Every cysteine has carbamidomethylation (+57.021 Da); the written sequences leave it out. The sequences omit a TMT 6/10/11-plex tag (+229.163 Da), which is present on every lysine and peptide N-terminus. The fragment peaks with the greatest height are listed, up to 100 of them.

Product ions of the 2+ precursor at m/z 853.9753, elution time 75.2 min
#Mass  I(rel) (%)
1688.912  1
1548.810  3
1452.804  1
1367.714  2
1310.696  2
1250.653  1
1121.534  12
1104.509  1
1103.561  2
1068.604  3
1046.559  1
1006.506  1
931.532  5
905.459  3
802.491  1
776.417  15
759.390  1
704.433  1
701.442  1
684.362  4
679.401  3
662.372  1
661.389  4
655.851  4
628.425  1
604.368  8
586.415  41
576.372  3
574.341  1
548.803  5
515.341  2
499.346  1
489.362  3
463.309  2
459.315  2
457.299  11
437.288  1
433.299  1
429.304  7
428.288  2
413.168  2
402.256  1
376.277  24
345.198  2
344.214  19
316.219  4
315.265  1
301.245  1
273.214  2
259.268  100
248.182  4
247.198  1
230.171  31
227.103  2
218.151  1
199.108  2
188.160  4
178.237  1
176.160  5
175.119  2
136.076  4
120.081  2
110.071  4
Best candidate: NLFGN(+0.98)ETDPIK
Confidence: firm, 99%
PTMs: deamidation on N5 | Molecular formula: C71[13C]8H125N15[15N]2O24 | Monoisotopic mass: 1705.9292 Da | Mass error: +4.0 ppm | Intensity explained: 52% | Bonds covered: 10 of 10 | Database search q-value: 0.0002 | Measured neutral mass: 1705.936 Da | Stretches of unproven order: none
What each peak is: 120.081 imm F, 230.171 tag ion, 316.219 a1, 344.214 b1, 376.277 y1, 429.304 a2, 457.299 b2, 489.362 y2, 576.372 a3, 586.415 y3, 604.368 b3, 661.389 b4, 701.442 y4, 759.390 b5-NH3, 776.417 b5, 802.491 y5, 905.459 b6, 931.532 y6, 1006.506 b7, 1046.559 y7, 1104.509 b8-NH3, 1121.534 b8, 1250.653 y9

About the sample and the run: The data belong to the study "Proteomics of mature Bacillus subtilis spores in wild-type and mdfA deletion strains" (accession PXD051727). The biological source of the sample is Bacillus subtilis PY79. Digest: trypsin. Instrument = Orbitrap Fusion.